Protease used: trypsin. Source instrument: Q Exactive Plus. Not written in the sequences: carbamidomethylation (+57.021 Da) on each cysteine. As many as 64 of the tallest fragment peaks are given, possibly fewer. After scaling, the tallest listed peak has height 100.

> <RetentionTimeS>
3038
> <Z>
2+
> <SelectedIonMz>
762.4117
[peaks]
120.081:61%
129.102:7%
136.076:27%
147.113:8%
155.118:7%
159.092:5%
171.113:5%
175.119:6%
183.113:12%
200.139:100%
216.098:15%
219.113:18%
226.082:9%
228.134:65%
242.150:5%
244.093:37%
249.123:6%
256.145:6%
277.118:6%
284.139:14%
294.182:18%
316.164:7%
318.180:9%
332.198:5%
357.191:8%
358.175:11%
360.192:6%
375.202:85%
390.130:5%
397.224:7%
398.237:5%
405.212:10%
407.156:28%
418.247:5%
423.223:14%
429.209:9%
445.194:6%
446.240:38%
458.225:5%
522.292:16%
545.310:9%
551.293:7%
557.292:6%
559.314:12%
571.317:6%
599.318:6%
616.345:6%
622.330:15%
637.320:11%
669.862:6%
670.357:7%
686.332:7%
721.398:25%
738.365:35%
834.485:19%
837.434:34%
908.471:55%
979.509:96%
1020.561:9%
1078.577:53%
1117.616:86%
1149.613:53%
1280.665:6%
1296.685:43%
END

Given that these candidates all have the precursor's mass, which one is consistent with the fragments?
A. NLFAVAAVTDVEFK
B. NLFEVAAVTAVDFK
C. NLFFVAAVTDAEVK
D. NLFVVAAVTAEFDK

A

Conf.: firm, 99%
Interpreted peaks:
200.139 a2
979.509 y9
375.202 b3
228.134 b2
120.081 imm F
908.471 y8
1149.613 y11
1078.577 y10
1296.685 y12
446.240 b4
738.365 y6
837.434 y7
294.182 y2
219.113 internal FA
522.292 y4
423.223 y3
637.320 y5
358.175 b3-NH3
405.212 y3-H2O
545.310 b5
429.209 b4-NH3
318.180 internal FAV
147.113 y1
357.191 b3-H2O
670.357 b7-NH3
129.102 y1-H2O
599.318 b6-NH3
445.194 internal TDVE
249.123 internal EF-CO
616.345 b6
277.118 internal EF
242.150 internal AVA
171.113 internal AV
332.198 internal LFA
418.247 a4